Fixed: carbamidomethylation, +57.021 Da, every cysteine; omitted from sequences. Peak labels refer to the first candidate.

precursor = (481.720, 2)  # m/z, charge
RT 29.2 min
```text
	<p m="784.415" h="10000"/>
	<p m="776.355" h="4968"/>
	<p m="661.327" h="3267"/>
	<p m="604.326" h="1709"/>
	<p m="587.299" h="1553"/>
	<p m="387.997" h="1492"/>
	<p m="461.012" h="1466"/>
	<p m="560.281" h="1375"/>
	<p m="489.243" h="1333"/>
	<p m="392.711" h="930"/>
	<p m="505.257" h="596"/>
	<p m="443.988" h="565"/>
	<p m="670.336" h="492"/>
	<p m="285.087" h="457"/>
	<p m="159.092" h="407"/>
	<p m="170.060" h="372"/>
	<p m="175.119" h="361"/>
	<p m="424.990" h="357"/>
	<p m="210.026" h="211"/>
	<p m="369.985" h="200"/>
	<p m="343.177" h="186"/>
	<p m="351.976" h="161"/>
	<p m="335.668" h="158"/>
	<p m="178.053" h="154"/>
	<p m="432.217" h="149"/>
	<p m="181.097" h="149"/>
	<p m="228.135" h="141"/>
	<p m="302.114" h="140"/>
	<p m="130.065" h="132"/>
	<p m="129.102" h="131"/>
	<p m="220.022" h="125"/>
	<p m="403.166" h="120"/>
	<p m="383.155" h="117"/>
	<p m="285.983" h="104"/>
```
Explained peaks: 159.092 imm W, 175.119 y1, 302.114 b2, 403.166 b3, 432.217 y3, 489.243 y4, 560.281 y5, 661.327 y6, 776.355 y7
Proposed sequence: WDTAGQER (99%)
Modified residues: none; Elemental formula: C40H59N13O15; Matched intensity: 36%; Measured neutral mass: 961.425 Da; Cleavage: one end was not made by the enzyme

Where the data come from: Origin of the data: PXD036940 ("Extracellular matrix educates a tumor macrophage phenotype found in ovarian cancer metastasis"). Derived from Homo sapiens. Sample details: clinical group: ovarian cancer metastasis; extract: ECM enrichment, urea solubilization, trypsin digest. Proteolytic enzyme: trypsin. Measured on Q Exactive.